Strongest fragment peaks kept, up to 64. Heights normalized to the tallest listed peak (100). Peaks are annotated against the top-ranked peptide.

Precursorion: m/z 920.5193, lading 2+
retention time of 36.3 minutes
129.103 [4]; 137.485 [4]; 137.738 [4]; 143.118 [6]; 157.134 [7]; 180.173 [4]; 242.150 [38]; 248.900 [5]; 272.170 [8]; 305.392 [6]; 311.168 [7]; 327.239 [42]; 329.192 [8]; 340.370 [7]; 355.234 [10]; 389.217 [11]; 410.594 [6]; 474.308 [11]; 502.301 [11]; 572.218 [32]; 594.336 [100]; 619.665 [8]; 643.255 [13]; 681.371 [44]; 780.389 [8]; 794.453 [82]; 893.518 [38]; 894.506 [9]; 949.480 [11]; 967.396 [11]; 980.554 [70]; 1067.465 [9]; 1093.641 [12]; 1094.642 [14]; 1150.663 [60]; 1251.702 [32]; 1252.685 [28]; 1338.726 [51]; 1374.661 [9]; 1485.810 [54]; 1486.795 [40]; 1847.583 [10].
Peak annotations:
157.134: a2
242.150: b3
272.170: y2
327.239: a4
329.192: y3
355.234: b4
474.308: a5
502.301: b5
594.336: y6
681.371: y7
794.453: y8
893.518: y9
980.554: y10
1093.641: y11
1094.642: y11+i
1150.663: y12
1251.702: y13
1338.726: y14
1485.810: y15
Match: ALGIFSTGLSVLSPPAGPR
Confidence: near certain
Modifications: none
Molecular formula: C84H138N22O24
Monoisotopic mass: 1839.0254 Da
Mass error: -0.8 ppm
Protein match: Insulin-like growth factor 2 mRNA-binding protein 2 (IGF2BP2, Q9Y6M1)
Residues the ladder does not order: A1-G3, P14-A16, P18-R19

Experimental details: The sample was obtained from Homo sapiens. Experimental condition: run type: fraction series; strain: Hep3B; material: cells; health: hepatocellular carcinoma; method: Q Exactive, data-dependent LC-MS/MS; fraction: fraction 23. Spectra were acquired by HCD fragmentation.